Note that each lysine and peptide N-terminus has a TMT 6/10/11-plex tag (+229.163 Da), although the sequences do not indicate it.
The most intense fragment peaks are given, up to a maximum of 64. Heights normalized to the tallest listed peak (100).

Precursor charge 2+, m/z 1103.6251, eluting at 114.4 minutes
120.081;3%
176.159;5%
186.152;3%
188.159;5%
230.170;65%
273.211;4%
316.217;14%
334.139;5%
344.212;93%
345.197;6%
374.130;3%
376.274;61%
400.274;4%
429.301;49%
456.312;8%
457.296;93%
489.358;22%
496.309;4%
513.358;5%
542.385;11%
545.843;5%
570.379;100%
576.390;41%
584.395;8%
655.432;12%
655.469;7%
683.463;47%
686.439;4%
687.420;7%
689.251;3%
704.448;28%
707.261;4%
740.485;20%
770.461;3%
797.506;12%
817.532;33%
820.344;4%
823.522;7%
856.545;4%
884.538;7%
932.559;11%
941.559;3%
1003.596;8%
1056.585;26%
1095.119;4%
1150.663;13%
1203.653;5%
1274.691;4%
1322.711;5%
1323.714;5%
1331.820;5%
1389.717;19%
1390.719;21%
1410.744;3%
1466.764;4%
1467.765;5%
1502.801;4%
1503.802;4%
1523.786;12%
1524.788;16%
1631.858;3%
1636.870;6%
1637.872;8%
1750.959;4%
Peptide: NILLGGSGDFADIQSIK, 99%
Mods: only the fixed ones
Elemental formula: C93[13C]8H166N22[15N]2O30
Monoisotopic mass: 2205.2411 Da
Precursor error: -2.5 ppm
Intensity explained: 89%
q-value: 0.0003
From protein: Proteasome subunit beta type-4 (Prosbeta7, Q9VNA5)
Protein positions: 97-113
Organism: Drosophila melanogaster
Measured neutral mass: 2205.236 Da
Identified fragments: 120.081 = imm F | 230.170 = intact tag | 316.217 = a1 | 334.139 = int(DFA) | 344.212 = b1 | 376.274 = y1 | 429.301 = a2 | 457.296 = b2 | 489.358 = y2 | 542.385 = a3 | 570.379 = b3 | 576.390 = y3 | 655.469 = a4 | 683.463 = b4 | 686.439 = y4-H2O | 687.420 = y4-NH3 | 704.448 = y4 | 740.485 = b5 | 797.506 = b6 | 817.532 = y5 | 856.545 = a7 | 884.538 = b7 | 932.559 = y6 | 941.559 = b8 | 1003.596 = y7 | 1056.585 = b9 | 1095.119 = prec-NH3²⁺ | 1150.663 = y8 | 1203.653 = b10 | 1274.691 = b11 | 1322.711 = y10 | 1323.714 = y10+i | 1389.717 = b12 | 1390.719 = b12+i | 1466.764 = y12 | 1467.765 = y12+i | 1502.801 = b13 | 1503.802 = b13+i | 1523.786 = y13 | 1524.788 = y13+i | 1636.870 = y14 | 1637.872 = y14+i

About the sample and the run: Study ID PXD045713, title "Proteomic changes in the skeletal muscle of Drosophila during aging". Species sampled: Drosophila melanogaster. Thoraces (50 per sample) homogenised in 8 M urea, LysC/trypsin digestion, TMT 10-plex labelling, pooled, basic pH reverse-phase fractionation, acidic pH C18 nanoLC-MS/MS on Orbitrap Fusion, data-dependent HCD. The proteins underwent trypsin digestion. Spectra were recorded on Orbitrap Fusion using HCD fragmentation.